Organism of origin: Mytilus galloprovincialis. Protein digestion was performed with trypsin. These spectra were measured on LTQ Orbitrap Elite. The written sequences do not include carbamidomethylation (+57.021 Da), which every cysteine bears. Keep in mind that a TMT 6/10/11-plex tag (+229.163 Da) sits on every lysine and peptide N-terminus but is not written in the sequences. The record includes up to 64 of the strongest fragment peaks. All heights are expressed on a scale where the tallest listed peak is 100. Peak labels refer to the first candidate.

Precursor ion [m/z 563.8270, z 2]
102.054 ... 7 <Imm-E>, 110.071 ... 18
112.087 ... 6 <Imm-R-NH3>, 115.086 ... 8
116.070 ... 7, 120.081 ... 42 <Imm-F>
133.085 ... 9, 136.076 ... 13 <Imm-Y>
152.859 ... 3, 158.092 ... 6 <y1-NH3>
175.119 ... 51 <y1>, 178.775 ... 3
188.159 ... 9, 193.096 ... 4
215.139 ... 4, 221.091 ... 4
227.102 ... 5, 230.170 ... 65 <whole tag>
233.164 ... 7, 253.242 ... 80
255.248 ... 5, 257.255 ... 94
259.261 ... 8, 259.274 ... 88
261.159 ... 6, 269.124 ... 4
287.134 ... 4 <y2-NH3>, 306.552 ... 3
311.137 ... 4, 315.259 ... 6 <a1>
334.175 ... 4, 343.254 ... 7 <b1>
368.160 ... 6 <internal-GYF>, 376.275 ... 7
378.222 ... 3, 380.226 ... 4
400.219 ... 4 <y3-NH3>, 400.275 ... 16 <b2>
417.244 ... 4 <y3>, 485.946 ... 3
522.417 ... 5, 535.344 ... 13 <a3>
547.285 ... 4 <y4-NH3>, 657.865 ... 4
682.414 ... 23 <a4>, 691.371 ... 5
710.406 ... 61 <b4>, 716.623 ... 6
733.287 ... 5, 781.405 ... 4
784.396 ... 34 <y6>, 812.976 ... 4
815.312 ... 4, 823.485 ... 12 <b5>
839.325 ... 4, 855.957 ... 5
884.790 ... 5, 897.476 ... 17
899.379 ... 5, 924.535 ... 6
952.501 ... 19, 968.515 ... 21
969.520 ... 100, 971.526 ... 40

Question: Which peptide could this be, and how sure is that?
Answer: LGYFIER, good

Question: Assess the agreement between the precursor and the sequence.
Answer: Calculation gives m/z 563.8265, hence an error of +0.8 ppm.

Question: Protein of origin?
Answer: BTB/POZ domain-containing protein 3/6 (MGAL_10B055409, A0A8B6BUM8), residues 387 to 393.